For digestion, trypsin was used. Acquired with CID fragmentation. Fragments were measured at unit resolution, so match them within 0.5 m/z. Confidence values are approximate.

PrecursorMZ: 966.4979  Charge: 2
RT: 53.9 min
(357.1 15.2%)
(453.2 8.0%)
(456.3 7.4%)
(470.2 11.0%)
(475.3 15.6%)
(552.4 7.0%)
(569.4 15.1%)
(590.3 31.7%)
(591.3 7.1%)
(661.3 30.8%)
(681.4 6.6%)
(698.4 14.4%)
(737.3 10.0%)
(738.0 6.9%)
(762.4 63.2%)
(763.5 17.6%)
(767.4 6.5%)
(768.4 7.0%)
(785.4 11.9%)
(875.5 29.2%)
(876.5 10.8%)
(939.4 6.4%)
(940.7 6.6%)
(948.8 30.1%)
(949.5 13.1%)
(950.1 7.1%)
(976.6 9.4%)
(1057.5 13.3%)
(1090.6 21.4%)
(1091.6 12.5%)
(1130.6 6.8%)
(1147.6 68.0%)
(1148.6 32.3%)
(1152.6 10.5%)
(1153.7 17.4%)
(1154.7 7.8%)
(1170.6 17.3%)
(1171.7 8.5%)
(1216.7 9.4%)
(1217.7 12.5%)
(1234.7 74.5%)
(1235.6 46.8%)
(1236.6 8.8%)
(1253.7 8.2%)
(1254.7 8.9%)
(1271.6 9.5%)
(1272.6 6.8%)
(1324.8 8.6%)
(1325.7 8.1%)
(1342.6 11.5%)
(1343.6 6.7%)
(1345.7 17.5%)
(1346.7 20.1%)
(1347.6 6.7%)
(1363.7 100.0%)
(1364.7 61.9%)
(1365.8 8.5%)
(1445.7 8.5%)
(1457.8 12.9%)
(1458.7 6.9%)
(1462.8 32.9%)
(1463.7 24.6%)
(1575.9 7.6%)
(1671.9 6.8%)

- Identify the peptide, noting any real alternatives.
  LNELVESGNTLTADTLNK
P(correct): 99%

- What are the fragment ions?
  1363.7 -> y13; 1234.7 -> y12; 1147.6 -> y11; 762.4 -> y7; 1364.7 -> y13 13C; 1235.6 -> y12 13C; 1462.8 -> y14; 1148.6 -> y11 13C; 590.3 -> y5; 661.3 -> y6; 875.5 -> y8; 1463.7 -> y14 13C; 1090.6 -> y10; 1346.7 -> y13-NH3; 763.5 -> y7 13C; 1345.7 -> y13-H2O; 1170.6 -> b11; 475.3 -> y4; 357.1 -> b3; 569.4 -> b5; 698.4 -> b6; 1057.5 -> b10; 1457.8 -> b14; 1091.6 -> y10 13C; 1217.7 -> y12-NH3; 785.4 -> b7; 1342.6 -> b13; 470.2 -> b4; 876.5 -> y8 13C; 1152.6 -> b11-H2O; 1271.6 -> b12; 976.6 -> y9; 1216.7 -> y12-H2O; 1254.7 -> b12-NH3; 1171.7 -> b11 13C; 1445.7 -> y14-NH3; 1253.7 -> b12-H2O; 453.2 -> b4-NH3; 1575.9 -> y15; 591.3 -> y5 13C; 768.4 -> b7-NH3; 552.4 -> b5-NH3; 1458.7 -> b14 13C; 1130.6 -> y11-NH3; 1272.6 -> b12 13C; 1671.9 -> b16; 1343.6 -> b13 13C; 1347.6 -> y13-NH3 13C; 681.4 -> b6-NH3; 767.4 -> b7-H2O; 939.4 -> b9-NH3

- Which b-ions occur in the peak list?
  b3, b4, b5, b6, b7, b10, b11, b12, b13, b14 and b16.

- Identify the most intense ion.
  m/z: 1363.7 | Ion: y13 | Description: the last 13 residues (ESGNTLTADTLNK), charge 1+

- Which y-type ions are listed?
  y4, y5, y6, y7, y8, y9, y10, y11, y12, y13, y14 and y15.